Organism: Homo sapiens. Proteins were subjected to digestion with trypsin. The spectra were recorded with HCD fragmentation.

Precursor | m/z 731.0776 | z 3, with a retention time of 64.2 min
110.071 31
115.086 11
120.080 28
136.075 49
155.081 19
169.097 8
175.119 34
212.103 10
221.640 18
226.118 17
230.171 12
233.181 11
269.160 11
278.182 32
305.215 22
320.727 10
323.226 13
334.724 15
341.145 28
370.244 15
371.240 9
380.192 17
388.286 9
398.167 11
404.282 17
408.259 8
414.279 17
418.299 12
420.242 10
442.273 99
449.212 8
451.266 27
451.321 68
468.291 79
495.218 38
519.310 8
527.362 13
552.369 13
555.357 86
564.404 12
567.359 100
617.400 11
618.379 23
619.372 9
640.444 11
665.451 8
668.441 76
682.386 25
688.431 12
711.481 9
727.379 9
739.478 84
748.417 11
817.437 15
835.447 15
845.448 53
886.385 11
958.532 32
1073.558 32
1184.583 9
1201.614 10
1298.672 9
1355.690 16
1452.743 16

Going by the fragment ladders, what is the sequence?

A neutral mass of 2190.211 Da follows from the precursor at m/z 731.0776 with charge 3+.

From the C-terminus, the y series, with water plus one proton (19.018) as its origin:
y1 175.119: +156.101 = R
y3 371.240: +196.121 = a gap (could be P + V, in either order)
y4 468.291: +97.051 = P
y5 567.359: +99.068 = V
y6 682.386: +115.027 = D
y7 845.448: +163.062 = Y
y8 958.532: +113.084 = L/I
y9 1073.558: +115.026 = D
y10 1201.614: +128.056 = Q
y11 1298.672: +97.058 = P
y12 1355.690: +57.018 = G
y13 1452.743: +97.053 = P
From the last y ion to the intact peptide (MH+): 738.48 = an unread stretch

b ladder as read from the N-terminus, with a proton (1.007) as the base:
b1 442.273: +441.266 = H with the terminal +304.21
b2 555.357: +113.084 = L/I
b3 668.441: +113.084 = L/I
b4 739.478: +71.037 = A

Combined: (tmtpro)-HLLAPGPQDLYDVP(196.121 Da)R. These steps give only the mass of each gap. L is written for L/I.

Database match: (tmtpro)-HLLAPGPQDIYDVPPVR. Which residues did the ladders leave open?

PV weighs 196.121, for the gap of 196.121.
Total: 2190.212 Da calculated, 2190.211 Da from the precursor.

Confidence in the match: 0.99
What each peak is: y1 at 175.119; y3 at 371.240; y4 at 468.291; y5 at 567.359; y6 at 682.386; y7 at 845.448; y8 at 958.532; y9 at 1073.558; y10 at 1201.614; y11 at 1298.672; y12 at 1355.690; y13 at 1452.743; b1 at 442.273; b1(2+) at 221.640; b2 at 555.357; b2(2+) at 278.182; b3 at 668.441; b3(2+) at 334.724; b4 at 739.478; b4(2+) at 370.244; y4-NH3 at 451.266; y10-NH3 at 1184.583; a1 at 414.279; a2 at 527.362; a3 at 640.444; a4 at 711.481; PG internal at 155.081; AP internal at 169.097; PQ internal at 226.118; PQD internal at 341.145; PGPQ internal at 380.192; GPQD internal at 398.167; PGPQD internal at 495.218; immonium H at 110.071; immonium Y at 136.075; tag ion at 305.215